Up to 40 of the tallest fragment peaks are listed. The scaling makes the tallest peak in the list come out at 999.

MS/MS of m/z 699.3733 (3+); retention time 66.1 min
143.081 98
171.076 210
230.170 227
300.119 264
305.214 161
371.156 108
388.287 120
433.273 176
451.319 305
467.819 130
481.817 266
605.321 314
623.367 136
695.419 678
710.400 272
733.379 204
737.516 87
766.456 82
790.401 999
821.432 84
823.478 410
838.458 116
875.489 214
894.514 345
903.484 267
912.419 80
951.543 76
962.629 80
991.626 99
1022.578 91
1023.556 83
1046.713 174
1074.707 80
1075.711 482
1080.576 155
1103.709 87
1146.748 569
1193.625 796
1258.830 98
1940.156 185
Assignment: [+304.2071]-QGDQGIP[+15.9949]GEAGAPGLVGPR [90%]
Modified residues: a TMTpro tag on the N-terminus and oxidation on P7 | Molecular formula: C83[13C]7H147N25[15N]2O30 | Precursor error: -0.1 ppm | Matched intensity: 59% | Bonds covered: 11 of 18 | Protein match: Collagen alpha-1(II) chain (Col2a1, P28481) | Protein positions: 680-698 | Neutral mass: 2095.098 Da | Order taken from the database: G2-D3, P13-R19
Marked peaks:
695.419,y7
766.456,y8 +A
823.478,y9 +G
894.514,y10 +A
1023.556,y11 +E
1080.576,y12 +G
1193.625,y13 +P[+15.9949]
433.273,b1 +[+304.2071]-Q
605.321,b3 +GD
733.379,b4 +Q
790.401,b5 +G
903.484,b6 +I
875.489,a6
143.081,internal P[+15.9949]G-CO
171.076,internal P[+15.9949]G
300.119,internal P[+15.9949]GE
371.156,internal P[+15.9949]GEA
305.214,whole tag

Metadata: Sample source (organism): Mus musculus. The protein sample was treated with trypsin for digestion. Mass spectrometer: Orbitrap Fusion Lumos.